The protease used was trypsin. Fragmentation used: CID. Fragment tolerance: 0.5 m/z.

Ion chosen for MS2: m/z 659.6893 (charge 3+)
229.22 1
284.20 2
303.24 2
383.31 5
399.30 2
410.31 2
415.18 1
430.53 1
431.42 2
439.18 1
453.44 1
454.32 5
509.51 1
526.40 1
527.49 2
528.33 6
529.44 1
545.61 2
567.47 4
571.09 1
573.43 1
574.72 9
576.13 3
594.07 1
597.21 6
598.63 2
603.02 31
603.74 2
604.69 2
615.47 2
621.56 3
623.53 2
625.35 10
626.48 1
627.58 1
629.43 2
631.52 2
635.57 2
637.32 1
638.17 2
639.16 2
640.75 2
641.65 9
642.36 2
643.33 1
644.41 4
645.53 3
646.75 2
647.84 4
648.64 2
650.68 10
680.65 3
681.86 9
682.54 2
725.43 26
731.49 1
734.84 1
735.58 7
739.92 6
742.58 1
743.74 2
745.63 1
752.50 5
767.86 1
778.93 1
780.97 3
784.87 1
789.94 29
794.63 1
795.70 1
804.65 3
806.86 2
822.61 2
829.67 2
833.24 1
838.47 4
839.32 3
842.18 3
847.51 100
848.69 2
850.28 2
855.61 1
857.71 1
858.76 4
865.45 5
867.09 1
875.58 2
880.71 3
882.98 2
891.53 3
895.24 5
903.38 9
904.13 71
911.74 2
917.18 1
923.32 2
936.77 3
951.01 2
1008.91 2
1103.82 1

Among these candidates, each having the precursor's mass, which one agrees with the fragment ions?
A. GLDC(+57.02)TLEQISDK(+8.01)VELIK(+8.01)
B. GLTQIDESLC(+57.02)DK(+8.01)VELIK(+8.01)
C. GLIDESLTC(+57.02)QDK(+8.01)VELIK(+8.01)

Pick C, GLIDESLTC(+57.02)QDK(+8.01)VELIK(+8.01). How many b and y ions does each candidate match? 7 for A, 7 for B and 17 for C.

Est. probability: 0.99
Assignments:
y9^2 574.72
y10^2 625.35
y11^2 681.86
y14^2 847.51
y15^2 904.13
y15^3 603.02
b3 284.20
b4 399.30
b5 528.33
b6 615.47
y12^2 or b13-18^2 725.43
y13^2 or b14-18^2 789.94
b5 iso1 529.44